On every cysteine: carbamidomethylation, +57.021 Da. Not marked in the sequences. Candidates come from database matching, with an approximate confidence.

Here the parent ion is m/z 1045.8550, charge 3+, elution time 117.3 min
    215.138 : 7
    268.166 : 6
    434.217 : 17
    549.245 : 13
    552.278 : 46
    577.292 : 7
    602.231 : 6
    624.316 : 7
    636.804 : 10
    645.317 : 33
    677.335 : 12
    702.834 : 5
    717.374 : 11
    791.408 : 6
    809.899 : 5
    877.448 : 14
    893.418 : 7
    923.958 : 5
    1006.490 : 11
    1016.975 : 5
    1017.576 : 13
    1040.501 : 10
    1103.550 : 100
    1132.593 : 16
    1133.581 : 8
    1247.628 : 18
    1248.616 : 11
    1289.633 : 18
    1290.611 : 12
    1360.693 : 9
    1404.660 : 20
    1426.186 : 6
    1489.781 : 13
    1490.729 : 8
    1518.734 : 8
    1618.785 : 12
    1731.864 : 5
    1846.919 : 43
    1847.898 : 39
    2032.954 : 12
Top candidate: ITAYADRLLDDLEELDWPESIKDMQR
Probability: 0.90
Chemical formula: C137H215N35O47S
Monoisotopic mass: 3134.5230 Da
Error: +6.4 ppm
Matched intensity: 78%
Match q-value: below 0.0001
Protein: Leucine--tRNA ligase (leuS, A0ABM5M0D6)
Protein positions: 194-219
Protein's organism: Bacillus atrophaeus
Assigned peaks:
    215.138 : 7 (b2+)
    268.166 : 6 (b3-H2O+)
    434.217 : 17 (y3+)
    549.245 : 13 (y4+)
    552.278 : 46 (y9++)
    577.292 : 7 (?)
    602.231 : 6 (?)
    624.316 : 7 (b11++)
    636.804 : 10 (y10-NH3++)
    645.317 : 33 (y10++)
    677.335 : 12 (y5+)
    702.834 : 5 (y11++)
    717.374 : 11 (?)
    791.408 : 6 (b7+)
    809.899 : 5 (b14++)
    877.448 : 14 (y7+)
    893.418 : 7 (?)
    923.958 : 5 (b16++)
    1006.490 : 11 (y8+)
    1016.975 : 5 (?)
    1017.576 : 13 (b9+)
    1040.501 : 10 (?)
    1103.550 : 100 (y9+)
    1132.593 : 16 (b10+)
    1133.581 : 8 (?)
    1247.628 : 18 (b11+)
    1248.616 : 11 (?)
    1289.633 : 18 (y10+)
    1290.611 : 12 (?)
    1360.693 : 9 (b12+)
    1404.660 : 20 (y11+)
    1426.186 : 6 (?)
    1489.781 : 13 (b13+)
    1490.729 : 8 (?)
    1518.734 : 8 (?)
    1618.785 : 12 (b14+)
    1731.864 : 5 (b15+)
    1846.919 : 43 (b16+)
    1847.898 : 39 (?)
    2032.954 : 12 (b17+)

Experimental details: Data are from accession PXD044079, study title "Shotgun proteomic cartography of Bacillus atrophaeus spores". Species sampled: Bacillus atrophaeus ATCC 9372. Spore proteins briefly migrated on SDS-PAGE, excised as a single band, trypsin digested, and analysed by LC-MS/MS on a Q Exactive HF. Experimental condition: strain: ATCC 9372; material: spores; extract: SDS-PAGE single band, trypsin digest. Proteins were proteolysed with trypsin. The mass spectrometer was Q Exactive HF.